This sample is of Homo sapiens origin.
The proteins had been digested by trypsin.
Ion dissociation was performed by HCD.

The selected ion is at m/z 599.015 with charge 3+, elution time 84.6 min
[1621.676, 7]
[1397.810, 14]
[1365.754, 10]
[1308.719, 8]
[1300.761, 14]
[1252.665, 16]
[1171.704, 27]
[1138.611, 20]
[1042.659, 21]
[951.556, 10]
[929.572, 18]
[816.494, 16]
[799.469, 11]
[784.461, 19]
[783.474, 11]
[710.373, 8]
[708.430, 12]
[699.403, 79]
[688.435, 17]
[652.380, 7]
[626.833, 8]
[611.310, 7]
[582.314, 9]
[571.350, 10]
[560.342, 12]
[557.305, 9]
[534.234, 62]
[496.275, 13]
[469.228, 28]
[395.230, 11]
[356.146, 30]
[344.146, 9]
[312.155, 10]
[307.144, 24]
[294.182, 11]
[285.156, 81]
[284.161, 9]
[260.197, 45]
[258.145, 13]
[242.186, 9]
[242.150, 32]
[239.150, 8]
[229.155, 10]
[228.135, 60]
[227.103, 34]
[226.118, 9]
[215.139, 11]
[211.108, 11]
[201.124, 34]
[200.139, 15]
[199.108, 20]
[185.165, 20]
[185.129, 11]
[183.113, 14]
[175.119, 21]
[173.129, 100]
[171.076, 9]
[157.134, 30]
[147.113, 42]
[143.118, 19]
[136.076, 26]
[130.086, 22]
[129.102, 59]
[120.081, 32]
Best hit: [Carbamyl]-AIGLPEELIQKGKDIK (confidence 99%)
Modifications: carbamylation on the N-terminus; Share of listed intensity explained: 46%; Protein match: Fatty acid-binding protein, liver (FABP1, P07148); Position in protein: 21-36; Taxon: Homo sapiens; Residues the ladder does not order: A1-I2, P5-E6, G12-D14
Labelled peaks:
[1621.676, 7] <none>
[1397.810, 14] <y12>
[1365.754, 10] <none>
[1308.719, 8] <none>
[1300.761, 14] <none>
[1252.665, 16] <none>
[1171.704, 27] <y10>
[1138.611, 20] <none>
[1042.659, 21] <y9>
[951.556, 10] <none>
[929.572, 18] <y8>
[816.494, 16] <y7>
[799.469, 11] <y7-NH3>
[784.461, 19] <y14++>
[783.474, 11] <none>
[710.373, 8] <int. PEELIQ>
[708.430, 12] <none>
[699.403, 79] <y12++>
[688.435, 17] <y6>
[652.380, 7] <none>
[626.833, 8] <none>
[611.310, 7] <none>
[582.314, 9] <int. PEELI>
[571.350, 10] <none>
[560.342, 12] <y5>
[557.305, 9] <none>
[534.234, 62] <none>
[496.275, 13] <none>
[469.228, 28] <int. LPEE>
[395.230, 11] <none>
[356.146, 30] <int. PEE>
[344.146, 9] <none>
[312.155, 10] <none>
[307.144, 24] <none>
[294.182, 11] <none>
[285.156, 81] <b3>
[284.161, 9] <none>
[260.197, 45] <y2>
[258.145, 13] <none>
[242.186, 9] <y2-H2O>
[242.150, 32] <none>
[239.150, 8] <none>
[229.155, 10] <none>
[228.135, 60] <b2>
[227.103, 34] <none>
[226.118, 9] <none>
[215.139, 11] <none>
[211.108, 11] <none>
[201.124, 34] <none>
[200.139, 15] <a2>
[199.108, 20] <none>
[185.165, 20] <none>
[185.129, 11] <none>
[183.113, 14] <none>
[175.119, 21] <none>
[173.129, 100] <none>
[171.076, 9] <none>
[157.134, 30] <none>
[147.113, 42] <y1>
[143.118, 19] <none>
[136.076, 26] <none>
[130.086, 22] <y1-NH3>
[129.102, 59] <y1-H2O>
[120.081, 32] <none>